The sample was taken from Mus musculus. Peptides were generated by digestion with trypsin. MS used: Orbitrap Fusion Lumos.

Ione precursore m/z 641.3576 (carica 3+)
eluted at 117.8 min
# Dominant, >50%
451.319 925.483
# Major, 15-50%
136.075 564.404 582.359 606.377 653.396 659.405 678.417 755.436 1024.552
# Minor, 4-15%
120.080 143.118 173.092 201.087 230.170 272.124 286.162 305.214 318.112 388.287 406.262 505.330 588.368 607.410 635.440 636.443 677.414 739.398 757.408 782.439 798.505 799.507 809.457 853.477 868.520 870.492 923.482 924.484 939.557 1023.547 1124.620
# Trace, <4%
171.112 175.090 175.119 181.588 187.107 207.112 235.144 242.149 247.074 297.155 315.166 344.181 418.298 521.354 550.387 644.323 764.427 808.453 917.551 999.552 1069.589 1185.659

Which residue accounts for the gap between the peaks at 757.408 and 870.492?
It works out to 113.084, which fits leucine or isoleucine (L/I) (residue mass 113.084).

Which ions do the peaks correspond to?
451.319,y1 +K(tmtpro)
582.359,y2 +M
653.396,y3 +A
782.439,y4 +E
853.477,y5 +A
171.112,b2 +VA
315.166,b4 +GS
644.323,b7 +VTE
757.408,b8 +L
870.492,b9 +I
1069.589,b11 +QA
764.427,y4-H2O
297.155,b4-H2O
739.398,b8-H2O
143.118,a2
272.124,internal AAE
344.181,internal TEL
305.214,cleaved tag

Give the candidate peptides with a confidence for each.
VAGSVTELIQAAEAMK(tmtpro) 99%

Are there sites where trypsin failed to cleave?
Zero.

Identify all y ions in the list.
y1, y2, y3, y4 and y5.

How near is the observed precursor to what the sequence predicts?
With a calculated m/z of 641.3578, the error comes to -0.3 ppm.

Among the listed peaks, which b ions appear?
b2, b4, b7, b8, b9 and b11.